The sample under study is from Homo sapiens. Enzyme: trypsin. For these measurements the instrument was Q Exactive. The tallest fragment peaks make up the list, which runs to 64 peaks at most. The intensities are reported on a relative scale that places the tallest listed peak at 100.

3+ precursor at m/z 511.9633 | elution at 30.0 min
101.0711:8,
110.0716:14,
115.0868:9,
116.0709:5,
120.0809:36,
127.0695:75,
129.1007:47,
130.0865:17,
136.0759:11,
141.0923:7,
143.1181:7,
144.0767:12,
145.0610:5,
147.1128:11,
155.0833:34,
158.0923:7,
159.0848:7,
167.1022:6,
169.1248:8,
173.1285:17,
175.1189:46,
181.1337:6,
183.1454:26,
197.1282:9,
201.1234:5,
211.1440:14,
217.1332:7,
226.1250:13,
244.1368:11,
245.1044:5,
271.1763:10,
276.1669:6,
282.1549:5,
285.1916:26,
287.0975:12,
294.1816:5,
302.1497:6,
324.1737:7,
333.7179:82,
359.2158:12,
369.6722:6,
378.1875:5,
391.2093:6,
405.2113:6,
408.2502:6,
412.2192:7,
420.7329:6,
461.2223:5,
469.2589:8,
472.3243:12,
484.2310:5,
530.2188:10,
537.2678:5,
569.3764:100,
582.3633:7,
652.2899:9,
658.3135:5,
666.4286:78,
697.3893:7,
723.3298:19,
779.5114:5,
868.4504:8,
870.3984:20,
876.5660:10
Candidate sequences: {"(cam)-NDKDKPLPPLLAR": 0.60, "ND(cam)KDKPLPPLLAR": 0.10, "something unlisted": 0.30}
The doubt is over which residue is modified.
Observed mass: 1532.868 Da
Labelled peaks under the best match: 175.1189 -> y1, 472.3243 -> y4, 569.3764 -> y5, 285.1916 -> y5²⁺, 666.4286 -> y6, 333.7179 -> y6²⁺, 779.5114 -> y7, 876.5660 -> y8, 287.0975 -> b2, 530.2188 -> b4, 658.3135 -> b5, 378.1875 -> b6²⁺, 868.4504 -> b7, 158.0923 -> y1-NH3, 369.6722 -> b6-NH3²⁺, 144.0767 -> a1, 211.1440 -> internal PL